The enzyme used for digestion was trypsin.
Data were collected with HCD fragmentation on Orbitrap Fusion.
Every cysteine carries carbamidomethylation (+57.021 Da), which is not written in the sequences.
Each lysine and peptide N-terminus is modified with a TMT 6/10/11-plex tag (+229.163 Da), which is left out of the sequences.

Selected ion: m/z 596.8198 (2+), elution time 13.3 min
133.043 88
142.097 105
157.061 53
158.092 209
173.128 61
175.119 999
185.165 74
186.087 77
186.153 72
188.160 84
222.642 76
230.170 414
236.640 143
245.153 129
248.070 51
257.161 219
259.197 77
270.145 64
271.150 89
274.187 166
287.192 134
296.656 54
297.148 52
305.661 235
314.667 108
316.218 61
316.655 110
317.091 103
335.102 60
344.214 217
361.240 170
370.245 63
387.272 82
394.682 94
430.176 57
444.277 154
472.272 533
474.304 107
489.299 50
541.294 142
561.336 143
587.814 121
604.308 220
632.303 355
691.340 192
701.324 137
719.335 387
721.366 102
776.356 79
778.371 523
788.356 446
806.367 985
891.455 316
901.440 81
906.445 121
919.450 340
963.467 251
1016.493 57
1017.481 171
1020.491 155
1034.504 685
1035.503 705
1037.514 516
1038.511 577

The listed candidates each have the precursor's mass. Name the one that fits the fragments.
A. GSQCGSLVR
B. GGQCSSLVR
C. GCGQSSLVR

Option B: GGQCSSLVR. b and y ion matches: 9 for A, 14 for B and 11 for C.

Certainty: 99%
Labelled peaks:
133.043,imm(C(cam))
158.092,y1-NH3
175.119,y1
186.087,int(GQ)
230.170,tag ion
248.070,int(CS)
257.161,y2-NH3
259.197,a1
274.187,y2
287.192,b1
316.218,a2
317.091,int(CSS-H2O)
335.102,int(CSS)
344.214,b2
370.245,y3-NH3
387.272,y3
444.277,a3
472.272,b3
474.304,y4
561.336,y5
587.814,parent-H2O²⁺
604.308,a4
632.303,b4
691.340,a5
701.324,b5-H2O
719.335,b5
721.366,y6
778.371,a6
788.356,b6-H2O
806.367,b6
891.455,a7
901.440,b7-H2O
906.445,y8
919.450,b7